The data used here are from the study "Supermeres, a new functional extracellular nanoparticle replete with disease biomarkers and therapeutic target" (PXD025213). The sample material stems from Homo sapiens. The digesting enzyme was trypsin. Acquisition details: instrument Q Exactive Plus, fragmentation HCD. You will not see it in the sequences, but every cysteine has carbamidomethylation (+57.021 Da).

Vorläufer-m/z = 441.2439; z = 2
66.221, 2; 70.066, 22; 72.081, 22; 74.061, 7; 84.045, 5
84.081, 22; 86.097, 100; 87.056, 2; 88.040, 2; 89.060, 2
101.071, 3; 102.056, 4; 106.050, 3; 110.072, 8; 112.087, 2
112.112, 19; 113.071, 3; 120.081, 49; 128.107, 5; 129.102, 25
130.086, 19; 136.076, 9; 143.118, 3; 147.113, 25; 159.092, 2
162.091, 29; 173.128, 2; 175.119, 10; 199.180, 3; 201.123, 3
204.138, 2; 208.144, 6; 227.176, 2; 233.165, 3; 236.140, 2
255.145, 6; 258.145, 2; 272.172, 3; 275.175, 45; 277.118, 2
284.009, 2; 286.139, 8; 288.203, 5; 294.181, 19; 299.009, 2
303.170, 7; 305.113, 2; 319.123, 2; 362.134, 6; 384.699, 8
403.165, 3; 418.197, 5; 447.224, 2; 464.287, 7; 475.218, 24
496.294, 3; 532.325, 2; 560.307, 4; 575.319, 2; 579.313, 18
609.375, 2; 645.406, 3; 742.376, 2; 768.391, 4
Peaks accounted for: 147.113 (y1), 294.181 (y2), 464.287 (y4), 579.313 (y5), 742.376 (y6), 303.170 (b2), 418.197 (b3), 475.218 (b4), 129.102 (y1-H2O), 130.086 (y1-NH3), 112.112 (a1), 275.175 (a2), 447.224 (a4), 286.139 (int DGL), 84.081 (imm K-NH3), 86.097 (imm L/I), 88.040 (imm D), 120.081 (imm F), 136.076 (imm Y)
Sequences that fit:
1) [+26.0157]-LYDGLFK	probable
Modifications: an acetaldehyde adduct on the N-terminus | Mass error: +4.3 ppm | Matched intensity: 65% | Observed mass: 880.473 Da | Order not shown by the fragments: none